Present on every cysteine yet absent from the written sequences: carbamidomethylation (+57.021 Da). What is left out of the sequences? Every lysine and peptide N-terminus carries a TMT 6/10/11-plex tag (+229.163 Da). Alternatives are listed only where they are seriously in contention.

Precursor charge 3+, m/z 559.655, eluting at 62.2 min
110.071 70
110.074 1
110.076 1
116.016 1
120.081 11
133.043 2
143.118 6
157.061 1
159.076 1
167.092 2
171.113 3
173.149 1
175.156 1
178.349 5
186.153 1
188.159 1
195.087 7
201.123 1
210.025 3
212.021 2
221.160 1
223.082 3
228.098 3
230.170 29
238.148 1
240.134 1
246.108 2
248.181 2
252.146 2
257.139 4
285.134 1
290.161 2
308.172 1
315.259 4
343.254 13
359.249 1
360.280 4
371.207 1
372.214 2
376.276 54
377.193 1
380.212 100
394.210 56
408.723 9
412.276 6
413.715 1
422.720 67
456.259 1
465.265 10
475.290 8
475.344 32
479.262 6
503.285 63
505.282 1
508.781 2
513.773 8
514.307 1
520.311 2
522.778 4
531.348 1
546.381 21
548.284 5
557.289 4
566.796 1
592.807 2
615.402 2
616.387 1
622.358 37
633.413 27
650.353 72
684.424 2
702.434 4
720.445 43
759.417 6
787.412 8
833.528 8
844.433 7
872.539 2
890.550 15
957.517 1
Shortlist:
* LCFHGLSSAVK [confident, 99%]
Mods: only the fixed ones
Formula: C70[13C]8H127N17[15N]2O19S
Monoisotopic mass: 1675.9485 Da
Bonds covered: 10 of 10
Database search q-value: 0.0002
Protein: Negative elongation factor A (NELFA, Q9H3P2)
Protein positions: 43-53
Taxon: Homo sapiens
Measured neutral mass: 1675.943 Da
Residues the ladder does not order: none
Peak annotations:
imm. H	110.071
imm. F	120.081
imm. C(cam)	133.043
int. GL-CO	143.118
int. SA	159.076
int. HG-CO	167.092
int. GL	171.113
int. HG	195.087
int. LS	201.123
int. SSA-H2O	228.098
whole tag	230.170
int. SSA	246.108
int. FH-CO	257.139
int. FH	285.134
int. HGL	308.172
a(1)	315.259
b(1)	343.254
y(1)-NH3	359.249
y(1)	376.276
b(4) 2+	394.210
b(5)-H2O 2+	413.715
b(5) 2+	422.720
a(2)	475.290
y(2)	475.344
b(6) 2+	479.262
b(2)	503.285
b(7)-H2O 2+	513.773
y(8) 2+	514.307
b(7) 2+	522.778
y(3)	546.381
b(8)-H2O 2+	557.289
b(9)-H2O 2+	592.807
y(4)-H2O	615.402
y(4)-NH3	616.387
a(3)	622.358
y(4)	633.413
b(3)	650.353
y(5)-H2O	702.434
y(5)	720.445
a(4)	759.417
b(4)	787.412
y(6)	833.528
b(5)	844.433
y(7)-H2O	872.539
y(7)	890.550
b(6)	957.517

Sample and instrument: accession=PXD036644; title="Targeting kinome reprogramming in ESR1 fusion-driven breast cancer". Species listed for the study: Homo sapiens and Mus musculus. Sample details: material: patient-derived xenograft tumor; clinical group: ER-positive breast cancer; fraction: 04. Peptides were generated by digestion with trypsin. Measured on LTQ Orbitrap (HCD).